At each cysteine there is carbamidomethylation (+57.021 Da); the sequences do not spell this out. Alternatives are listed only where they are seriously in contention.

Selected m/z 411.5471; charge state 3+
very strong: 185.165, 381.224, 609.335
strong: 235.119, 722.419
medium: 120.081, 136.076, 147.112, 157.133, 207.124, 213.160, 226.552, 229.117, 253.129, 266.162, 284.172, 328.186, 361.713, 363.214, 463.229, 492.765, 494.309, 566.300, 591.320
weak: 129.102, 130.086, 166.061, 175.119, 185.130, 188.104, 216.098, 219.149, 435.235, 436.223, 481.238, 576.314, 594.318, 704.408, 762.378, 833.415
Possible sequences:
1. AINTAYDSLHK [90%]
Modified residues: none | Calculated mass: 1231.6197 Da | Precursor error: -0.2 ppm | Bonds covered: 5 of 10 | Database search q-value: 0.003 | Source protein: GTPase Der (der, H9UEJ0) | Position in protein: 379-389 | Protein's organism: Fervidobacterium pennivorans | Order not fixed by the main ion series: A1-I2, N3-T4, Y6-L9
Peak assignments:
129.102: y1-H2O
130.086: y1-NH3
136.076: Imm-Y
147.112: y1
157.133: a2
185.130: b2
266.162: y2-H2O
284.172: y2
762.378: y6
833.415: y7
Another precursor seems to contribute: VLDLPHK, 2+, precursor 411.25. Ions: b2 213.160, b3 328.186, y3 381.224, y4 494.309, y5 609.335, y6 722.419

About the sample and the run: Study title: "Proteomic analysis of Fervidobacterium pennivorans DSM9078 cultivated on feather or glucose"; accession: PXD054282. The specimen is from Fervidobacterium pennivorans DSM 9078. Sample details: strain: DSM 9078; genome: CP003260. Digestion of the proteins employed trypsin. These spectra were measured on Orbitrap Exploris 480.